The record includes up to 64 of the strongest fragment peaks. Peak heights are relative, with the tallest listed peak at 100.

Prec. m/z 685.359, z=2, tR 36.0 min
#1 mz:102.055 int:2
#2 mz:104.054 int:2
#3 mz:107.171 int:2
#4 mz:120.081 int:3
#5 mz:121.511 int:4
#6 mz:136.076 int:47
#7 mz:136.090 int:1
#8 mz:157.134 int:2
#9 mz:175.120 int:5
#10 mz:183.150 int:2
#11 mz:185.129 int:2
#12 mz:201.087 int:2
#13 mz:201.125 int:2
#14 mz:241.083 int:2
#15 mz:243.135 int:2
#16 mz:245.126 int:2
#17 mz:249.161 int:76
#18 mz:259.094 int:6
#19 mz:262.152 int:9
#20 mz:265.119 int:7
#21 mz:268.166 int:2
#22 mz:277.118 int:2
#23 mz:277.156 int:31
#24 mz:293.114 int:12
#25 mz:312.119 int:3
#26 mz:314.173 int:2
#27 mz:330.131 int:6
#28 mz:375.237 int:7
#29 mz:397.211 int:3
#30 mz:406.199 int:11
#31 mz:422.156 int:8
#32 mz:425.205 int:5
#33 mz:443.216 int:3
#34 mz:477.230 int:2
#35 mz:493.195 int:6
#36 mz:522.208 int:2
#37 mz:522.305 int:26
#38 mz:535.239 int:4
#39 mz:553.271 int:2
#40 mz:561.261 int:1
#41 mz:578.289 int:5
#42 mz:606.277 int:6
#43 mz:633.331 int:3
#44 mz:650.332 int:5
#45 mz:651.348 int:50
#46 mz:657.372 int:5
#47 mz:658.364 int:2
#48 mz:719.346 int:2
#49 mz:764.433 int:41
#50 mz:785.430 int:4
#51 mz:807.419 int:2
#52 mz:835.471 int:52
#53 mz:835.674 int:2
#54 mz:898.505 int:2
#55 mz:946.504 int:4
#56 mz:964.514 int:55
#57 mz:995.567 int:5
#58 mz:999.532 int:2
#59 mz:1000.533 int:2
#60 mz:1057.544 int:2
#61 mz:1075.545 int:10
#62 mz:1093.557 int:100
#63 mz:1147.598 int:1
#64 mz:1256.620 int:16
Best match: LYEEAIEFISR
Confidence: 99%
Other possibilities: none in contention
Chemical formula: C63H96N14O20
Calculated mass: 1368.6925 Da
Explained intensity: 91%
Backbone bonds with an ion: 10 of 10
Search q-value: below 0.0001
Protein: Transcriptional regulator, TetR family (DVU_1690, Q72BE6)
Location: 175-185
Precursor neutral mass: 1368.703 Da
Peak identities: 102.055 -> imm. E; 120.081 -> imm. F; 136.076 -> imm. Y; 157.134 -> internal AI-CO; 175.120 -> y1; 185.129 -> internal AI; 201.087 -> internal EA; 201.125 -> internal IS; 241.083 -> internal EE-H2O; 243.135 -> internal IE; 245.126 -> y2-NH3; 249.161 -> a2; 259.094 -> internal EE; 262.152 -> y2; 265.119 -> internal YE-CO; 277.118 -> internal EF; 277.156 -> b2; 293.114 -> internal YE; 312.119 -> internal EEA-H2O; 314.173 -> internal EAI; 330.131 -> internal EEA; 375.237 -> y3; 406.199 -> b3; 422.156 -> internal YEE; 443.216 -> internal EEAI; 493.195 -> internal YEEA; 522.305 -> y4; 535.239 -> b4; 578.289 -> a5; 606.277 -> b5; 651.348 -> y5; 764.433 -> y6; 835.471 -> y7; 946.504 -> y8-H2O; 964.514 -> y8; 1075.545 -> y9-H2O; 1093.557 -> y9; 1256.620 -> y10

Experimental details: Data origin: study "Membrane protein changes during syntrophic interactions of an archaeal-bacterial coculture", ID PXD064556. Species in the dataset: Nitratidesulfovibrio vulgaris str. Hildenborough and Methanococcus maripaludis S2. The proteins had been digested by trypsin. Tandem mass spectra were obtained on Orbitrap Exploris 480 by means of HCD fragmentation.